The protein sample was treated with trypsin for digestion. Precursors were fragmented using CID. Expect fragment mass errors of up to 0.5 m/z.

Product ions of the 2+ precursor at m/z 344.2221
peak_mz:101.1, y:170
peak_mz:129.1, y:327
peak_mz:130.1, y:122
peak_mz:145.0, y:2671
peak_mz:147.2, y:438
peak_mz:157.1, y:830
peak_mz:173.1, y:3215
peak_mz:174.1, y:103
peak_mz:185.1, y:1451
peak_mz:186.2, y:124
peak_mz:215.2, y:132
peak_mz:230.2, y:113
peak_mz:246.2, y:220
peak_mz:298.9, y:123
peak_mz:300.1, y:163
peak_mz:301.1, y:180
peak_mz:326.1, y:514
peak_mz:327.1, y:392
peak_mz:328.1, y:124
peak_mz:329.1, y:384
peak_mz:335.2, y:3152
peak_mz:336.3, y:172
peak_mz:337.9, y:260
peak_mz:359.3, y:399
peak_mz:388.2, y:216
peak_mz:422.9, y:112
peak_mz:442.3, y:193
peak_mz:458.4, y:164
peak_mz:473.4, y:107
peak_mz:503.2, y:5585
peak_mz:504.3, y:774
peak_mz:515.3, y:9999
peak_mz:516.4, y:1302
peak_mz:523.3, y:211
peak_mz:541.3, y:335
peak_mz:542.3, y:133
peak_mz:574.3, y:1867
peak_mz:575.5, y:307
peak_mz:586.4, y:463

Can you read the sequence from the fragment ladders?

A neutral mass of 686.430 Da follows from the precursor at m/z 344.2221 with charge 2+.

Reading the y ions from the C-terminus, with water plus a proton (19.018) as the start:
y1 147.2: +128.2 = K/Q
y2 246.2: +99.0 = V
y3 359.3: +113.1 = L/I
y? 515.3: +156.0 = maybe R, or G + V; order not shown
y? 586.4: +71.1 = A
Delta mass, final y ion to intact peptide (MH+): 101.0 = T

The b series is read from the N-terminus and starts from a proton (1.007):
b2 173.1: +172.1 = maybe A + T, or D + G; order not shown
b? 329.1: +156.0 = maybe R, or G + V; order not shown
b? 541.3: +212.2 = maybe D + P, or L/I + V; order not shown
The gap from the last b ion to the whole peptide (MH+, less water) is 128.1, which corresponds to K/Q

These singly charged ions give only part of the sequence: TA<156.0>LV(K/Q). I and L are not distinguished.

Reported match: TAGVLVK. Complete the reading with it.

- GV: calculated 156.090, observed 156.0
The peptide's calculated mass is 686.433 Da.

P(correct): 0.90
Marked peaks: [(147.2, "y1"), (246.2, "y2"), (359.3, "y3"), (515.3, "y5"), (586.4, "y6"), (173.1, "b2"), (329.1, "b4"), (541.3, "b6"), (129.1, "y1-18"), (523.3, "b6-18"), (145.0, "a2"), (335.2, "prec-18^2+"), (516.4, "y5 iso1"), (542.3, "b6 iso1")]